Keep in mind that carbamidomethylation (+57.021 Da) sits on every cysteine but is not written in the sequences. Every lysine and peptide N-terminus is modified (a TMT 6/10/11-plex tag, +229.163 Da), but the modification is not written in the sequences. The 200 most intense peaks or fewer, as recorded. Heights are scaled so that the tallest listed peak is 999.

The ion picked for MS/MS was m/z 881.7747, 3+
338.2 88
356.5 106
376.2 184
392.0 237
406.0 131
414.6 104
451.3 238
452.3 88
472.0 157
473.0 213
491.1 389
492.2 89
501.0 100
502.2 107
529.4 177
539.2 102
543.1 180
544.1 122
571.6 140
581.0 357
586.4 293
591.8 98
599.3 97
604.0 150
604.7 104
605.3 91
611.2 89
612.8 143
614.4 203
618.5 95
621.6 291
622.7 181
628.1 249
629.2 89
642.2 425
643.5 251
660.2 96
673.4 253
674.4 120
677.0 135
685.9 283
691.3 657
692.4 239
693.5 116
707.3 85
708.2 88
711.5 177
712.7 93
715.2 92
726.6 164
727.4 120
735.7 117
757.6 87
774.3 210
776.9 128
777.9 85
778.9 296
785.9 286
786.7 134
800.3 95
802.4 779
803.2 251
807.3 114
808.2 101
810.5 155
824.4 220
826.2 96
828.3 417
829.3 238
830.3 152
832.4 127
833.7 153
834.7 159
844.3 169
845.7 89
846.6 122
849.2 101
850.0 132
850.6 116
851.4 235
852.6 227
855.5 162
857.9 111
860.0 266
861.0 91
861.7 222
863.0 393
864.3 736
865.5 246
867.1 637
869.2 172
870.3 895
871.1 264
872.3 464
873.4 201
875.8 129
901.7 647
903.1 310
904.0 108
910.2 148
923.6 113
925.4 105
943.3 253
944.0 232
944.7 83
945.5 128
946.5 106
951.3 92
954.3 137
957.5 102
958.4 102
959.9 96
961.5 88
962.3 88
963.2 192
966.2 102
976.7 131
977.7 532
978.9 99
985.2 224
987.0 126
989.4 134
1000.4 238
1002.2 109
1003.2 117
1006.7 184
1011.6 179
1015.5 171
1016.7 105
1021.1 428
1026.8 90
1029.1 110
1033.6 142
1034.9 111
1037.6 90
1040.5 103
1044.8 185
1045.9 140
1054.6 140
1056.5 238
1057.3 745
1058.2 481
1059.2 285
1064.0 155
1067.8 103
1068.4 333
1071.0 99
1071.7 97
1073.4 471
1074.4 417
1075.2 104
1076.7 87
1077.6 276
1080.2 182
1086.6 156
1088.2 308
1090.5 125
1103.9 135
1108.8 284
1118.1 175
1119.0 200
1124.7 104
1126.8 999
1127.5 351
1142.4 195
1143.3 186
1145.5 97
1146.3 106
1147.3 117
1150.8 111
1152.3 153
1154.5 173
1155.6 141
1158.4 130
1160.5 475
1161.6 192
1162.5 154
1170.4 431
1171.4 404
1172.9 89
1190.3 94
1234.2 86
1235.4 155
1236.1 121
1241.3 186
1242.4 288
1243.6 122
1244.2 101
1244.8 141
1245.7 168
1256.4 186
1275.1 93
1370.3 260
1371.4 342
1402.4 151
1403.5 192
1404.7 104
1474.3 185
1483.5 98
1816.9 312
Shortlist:
1) IEAVCVGDSIEAINDHSIVGCR (high)
Calculated mass: 2642.2995 Da; Precursor error: +1.0 ppm; Backbone bonds with an ion: 15 of 21; Measured neutral mass: 2642.302 Da; Order not fixed by the main ion series: I1-E2, G7-D8, E11-A12, S17-I18, G20-R22
Ions assigned: y3+ (392.0); y4+ (491.1); y4+ isotope (492.2); b3+ (543.1); b4+ (642.2); y12++ (685.9); y6+ (691.3); y6+ isotope (692.4); y14++ (785.9); b5+ (802.4); b5+ isotope (803.2); y7+ (828.3); y7+ isotope (829.3); y16++ (872.3); y8+ (943.3); y9+ (1057.3); y9+ isotope (1058.2); b8+ (1073.4); y20++ (1086.6); b19++ (1126.8); b9+ (1160.5); b9+ isotope (1161.6); y10+ (1170.4); y10+ isotope (1171.4); y13+ (1483.5)

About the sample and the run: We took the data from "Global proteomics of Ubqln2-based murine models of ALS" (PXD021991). The study covers Homo sapiens and Mus musculus. The study asks how loss or mutation of the proteasome shuttle UBQLN2, linked to familial ALS/FTD, changes the proteome of mouse neural tissue. This dataset is one TMT10-plex of hippocampus from Ubqln2 knockout and wild-type littermate male mice. It was split into 12 high-pH reversed-phase fractions, each analysed by SPS-MS3. The sample: material: hippocampus; tmt channels: Ubqln2 knockout and wild type littermates mixed; method: TMT10-plex SPS-MS3, Orbitrap Fusion; fraction: 2. The enzyme used for digestion was trypsin. For these spectra the fragmentation method was CID. MS2 resolution: low (0.5 m/z tolerance).